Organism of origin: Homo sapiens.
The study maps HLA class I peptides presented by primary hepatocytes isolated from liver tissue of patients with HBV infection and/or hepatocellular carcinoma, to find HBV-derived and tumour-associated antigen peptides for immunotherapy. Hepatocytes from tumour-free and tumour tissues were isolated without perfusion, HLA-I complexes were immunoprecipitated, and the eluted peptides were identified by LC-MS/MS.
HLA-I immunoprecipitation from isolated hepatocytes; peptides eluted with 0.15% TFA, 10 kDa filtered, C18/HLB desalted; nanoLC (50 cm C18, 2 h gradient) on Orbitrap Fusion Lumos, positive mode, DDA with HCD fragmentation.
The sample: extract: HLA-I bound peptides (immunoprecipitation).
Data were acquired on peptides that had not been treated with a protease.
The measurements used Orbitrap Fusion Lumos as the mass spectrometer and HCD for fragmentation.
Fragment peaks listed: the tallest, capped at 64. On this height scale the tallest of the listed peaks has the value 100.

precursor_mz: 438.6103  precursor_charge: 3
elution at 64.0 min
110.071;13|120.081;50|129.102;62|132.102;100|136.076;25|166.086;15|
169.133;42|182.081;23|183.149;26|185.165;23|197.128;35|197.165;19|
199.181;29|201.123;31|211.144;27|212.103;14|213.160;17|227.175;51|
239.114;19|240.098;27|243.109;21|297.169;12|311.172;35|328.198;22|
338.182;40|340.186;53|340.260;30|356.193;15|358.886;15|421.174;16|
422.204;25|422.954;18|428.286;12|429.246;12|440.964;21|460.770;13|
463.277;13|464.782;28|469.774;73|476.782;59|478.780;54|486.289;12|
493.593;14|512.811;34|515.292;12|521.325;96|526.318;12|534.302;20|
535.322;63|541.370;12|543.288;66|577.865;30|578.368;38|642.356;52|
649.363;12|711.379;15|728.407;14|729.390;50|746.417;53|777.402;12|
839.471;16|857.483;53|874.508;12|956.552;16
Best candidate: ASRVEVSKVLIL
Assignment confidence: very strong
Precursor error: +0.9 ppm
Share of listed intensity explained: 37%
Cleavages seen: 7 of 11
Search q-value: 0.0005
Protein: Carbamoyl-phosphate synthase [ammonia], mitochondrial (CPS1, P31327)
Residues: 417-428
Ions assigned:
mz,ion
132.102,y1+
469.774,b9-H2O++
543.288,b5+
535.322,b10++
478.780,b9++
857.483,b8+
642.356,b6+
227.175,y2-H2O+
729.390,b7+
340.260,y3-H2O+
839.471,b8-H2O+
956.552,b9+
356.193,b7-H2O++
711.379,b7-H2O+
526.318,b10-H2O++
515.292,a5+
429.246,b8++
297.169,b3-H2O+
428.286,SKVL internal